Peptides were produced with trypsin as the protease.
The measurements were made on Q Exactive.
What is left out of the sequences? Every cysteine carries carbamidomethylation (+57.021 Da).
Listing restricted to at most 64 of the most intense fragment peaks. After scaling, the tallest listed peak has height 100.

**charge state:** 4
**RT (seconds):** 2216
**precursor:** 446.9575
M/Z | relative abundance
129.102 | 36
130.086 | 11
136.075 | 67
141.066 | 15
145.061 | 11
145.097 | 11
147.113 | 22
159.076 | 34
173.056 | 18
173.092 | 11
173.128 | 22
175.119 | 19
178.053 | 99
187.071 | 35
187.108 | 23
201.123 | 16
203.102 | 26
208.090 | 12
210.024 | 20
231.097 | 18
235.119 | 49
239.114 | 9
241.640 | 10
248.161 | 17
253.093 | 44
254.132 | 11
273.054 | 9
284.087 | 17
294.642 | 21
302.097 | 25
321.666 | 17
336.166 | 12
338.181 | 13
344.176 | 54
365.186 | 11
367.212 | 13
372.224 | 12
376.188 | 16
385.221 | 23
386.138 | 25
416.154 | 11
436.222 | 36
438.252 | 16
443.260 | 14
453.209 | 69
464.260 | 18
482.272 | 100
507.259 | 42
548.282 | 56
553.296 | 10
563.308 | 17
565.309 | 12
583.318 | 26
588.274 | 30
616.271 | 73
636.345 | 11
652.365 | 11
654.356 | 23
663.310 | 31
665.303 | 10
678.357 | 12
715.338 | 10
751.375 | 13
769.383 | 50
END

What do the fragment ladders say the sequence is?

Precursor (4+) at m/z 446.9575: neutral mass 1783.801 Da.

The y-ion series, read from the C-terminus, with a start of 19.018 (water plus a proton):
y1 147.113: +128.095 = K
y2 248.161: +101.048 = T
y3 385.221: +137.060 = H
y4 482.272: +97.051 = P
y5 583.318: +101.046 = T
y6 654.356: +71.038 = A
y7 769.383: +115.027 = D
From: last y ion; to: whole peptide (MH+); difference: 1015.43 = residues not identified by this step

The b ladder begins at 1.007 (a proton) and is read from the N-terminus:
b2 201.123: +200.116 = a gap (could be L/I + S, or T + V, in either order)
b3 338.181: +137.058 = H
b4 453.209: +115.028 = D
b5 616.271: +163.062 = Y
b6 715.338: +99.067 = V

Between the cleavages of b 715.338 and y 769.383, by the precursor mass: 301.09 = a gap (could be D + W, in either order)

Partial sequence: <200.116>HDYV<301.09>DATPHTK.

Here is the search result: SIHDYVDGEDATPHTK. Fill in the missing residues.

Gap 200.116 -> SI (200.116)
Gap 301.09 -> DGE (301.091)
Whole peptide: calculated 1783.801 Da, measured 1783.801.

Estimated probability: 0.99
Fragment ions:
129.10: y(1)-H2O
130.09: y(1)-NH3
136.08: immonium Y
147.11: y(1)
173.13: a(2)
201.12: b(2)
241.64: y(4)++
248.16: y(2)
284.09: internal DGE-H2O
302.10: internal DGE
336.17: internal TPH
338.18: b(3)
367.21: y(3)-H2O
376.19: y(7)-H2O++
385.22: y(3)
416.15: internal HDY
453.21: b(4)
464.26: y(4)-H2O
482.27: y(4)
565.31: y(5)-H2O
583.32: y(5)
588.27: a(5)
616.27: b(5)
636.35: y(6)-H2O
654.36: y(6)
715.34: b(6)
751.38: y(7)-H2O
769.38: y(7)